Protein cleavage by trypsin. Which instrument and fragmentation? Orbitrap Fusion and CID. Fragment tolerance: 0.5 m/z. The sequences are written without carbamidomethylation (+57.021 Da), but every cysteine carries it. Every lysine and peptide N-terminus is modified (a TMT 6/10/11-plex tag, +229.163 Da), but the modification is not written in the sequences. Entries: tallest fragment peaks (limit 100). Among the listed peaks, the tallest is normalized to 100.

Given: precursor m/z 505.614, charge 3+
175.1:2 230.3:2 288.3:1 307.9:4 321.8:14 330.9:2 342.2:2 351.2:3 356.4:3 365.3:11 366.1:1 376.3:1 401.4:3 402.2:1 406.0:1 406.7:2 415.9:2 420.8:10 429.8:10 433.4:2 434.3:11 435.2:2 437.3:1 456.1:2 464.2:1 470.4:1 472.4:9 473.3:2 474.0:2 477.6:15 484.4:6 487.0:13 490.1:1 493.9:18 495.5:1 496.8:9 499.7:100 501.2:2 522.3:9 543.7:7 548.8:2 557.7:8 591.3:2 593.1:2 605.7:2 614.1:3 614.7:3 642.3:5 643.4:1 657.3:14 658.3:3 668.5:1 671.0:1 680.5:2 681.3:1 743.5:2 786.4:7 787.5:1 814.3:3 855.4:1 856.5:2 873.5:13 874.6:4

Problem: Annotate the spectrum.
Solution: 175.1 is y1 +R, 401.4 is y3 +LL, 472.4 is y4 +A, 657.3 is y6 +NA, 786.4 is y7 +E, 873.5 is y8 +S, 434.3 is b2 +GF, 642.3 is b4 +AH, 321.8 is b4++, 365.3 is b5++ +S, 429.8 is b6++ +E, 487.0 is b7++ +N, 522.3 is b8++ +A, 557.7 is b9++ +A, 496.8 is y9-H2O++, 420.8 is b6-H2O++, 499.7 is precursor-H2O+++, 402.2 is y3 13C, 435.2 is b2 13C, 473.3 is y4 13C, 643.4 is b4 13C, 658.3 is y6 13C, 787.5 is y7 13C, 874.6 is y8 13C

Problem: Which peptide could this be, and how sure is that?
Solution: GFAHSENAALLR [confident, 99%]

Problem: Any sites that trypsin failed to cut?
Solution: No missed sites.

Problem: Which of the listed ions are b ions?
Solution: b2, b4, b5, b6, b7, b8 and b9.